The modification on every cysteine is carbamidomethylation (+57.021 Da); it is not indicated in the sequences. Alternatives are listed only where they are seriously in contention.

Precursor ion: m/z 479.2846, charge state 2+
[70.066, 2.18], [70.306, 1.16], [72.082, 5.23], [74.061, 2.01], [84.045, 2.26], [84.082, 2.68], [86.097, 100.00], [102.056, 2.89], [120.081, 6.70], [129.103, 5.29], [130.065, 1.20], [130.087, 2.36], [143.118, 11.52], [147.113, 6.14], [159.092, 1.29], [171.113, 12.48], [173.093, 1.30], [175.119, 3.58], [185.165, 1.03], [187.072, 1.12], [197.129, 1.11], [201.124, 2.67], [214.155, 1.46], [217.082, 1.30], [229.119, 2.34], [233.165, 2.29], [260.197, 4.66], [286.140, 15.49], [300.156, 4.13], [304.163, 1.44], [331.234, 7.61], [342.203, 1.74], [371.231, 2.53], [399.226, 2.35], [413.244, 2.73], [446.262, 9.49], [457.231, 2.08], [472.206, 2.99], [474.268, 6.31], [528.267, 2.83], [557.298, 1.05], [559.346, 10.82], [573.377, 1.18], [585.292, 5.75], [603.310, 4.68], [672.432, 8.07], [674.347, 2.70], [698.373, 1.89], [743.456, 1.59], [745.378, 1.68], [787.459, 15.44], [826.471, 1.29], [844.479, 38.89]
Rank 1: LGDLIDALK
Certainty: 0.99
Mods: none | Calculated monoisotopic mass: 956.5542 Da | Error: +0.4 ppm | Share of listed intensity explained: 80% | Bond coverage: 8 of 8
Labelled peaks:
[70.066, 2.18] ?, [70.306, 1.16] ?, [72.082, 5.23] ?, [74.061, 2.01] ?, [84.045, 2.26] ?, [84.082, 2.68] Imm-K-17, [86.097, 100.00] Imm-L/I, [102.056, 2.89] ?, [120.081, 6.70] ?, [129.103, 5.29] y1-18, [130.065, 1.20] ?, [130.087, 2.36] y1-17, [143.118, 11.52] a2, [147.113, 6.14] y1, [159.092, 1.29] ?, [171.113, 12.48] b2, [173.093, 1.30] ?, [175.119, 3.58] ?, [185.165, 1.03] ?, [187.072, 1.12] internal DA, [197.129, 1.11] ?, [201.124, 2.67] internal DL-28, [214.155, 1.46] ?, [217.082, 1.30] ?, [229.119, 2.34] internal DL, [233.165, 2.29] ?, [260.197, 4.66] y2, [286.140, 15.49] b3, [300.156, 4.13] internal IDA, [304.163, 1.44] ?, [331.234, 7.61] y3, [342.203, 1.74] internal DLI, [371.231, 2.53] a4, [399.226, 2.35] b4, [413.244, 2.73] internal LIDA, [446.262, 9.49] y4, [457.231, 2.08] internal DLID, [472.206, 2.99] ?, [474.268, 6.31] ?, [528.267, 2.83] ?, [557.298, 1.05] ?, [559.346, 10.82] y5, [573.377, 1.18] ?, [585.292, 5.75] ?, [603.310, 4.68] ?, [672.432, 8.07] y6, [674.347, 2.70] ?, [698.373, 1.89] b7, [743.456, 1.59] ?, [745.378, 1.68] ?, [787.459, 15.44] y7, [826.471, 1.29] y8-18, [844.479, 38.89] y8

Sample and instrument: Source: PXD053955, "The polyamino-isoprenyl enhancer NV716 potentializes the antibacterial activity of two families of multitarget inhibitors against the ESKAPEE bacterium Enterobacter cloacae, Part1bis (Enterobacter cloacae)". organism=Enterobacter cloacae. The sample: strain: ATCC 23355; material: cell lysate; extract: streptavidin enrichment of click-labelled proteins. The protease here was trypsin. Instrument used: Q Exactive Plus. Processing: isotope clusters collapsed and converted to charge 1; other peaks left as measured.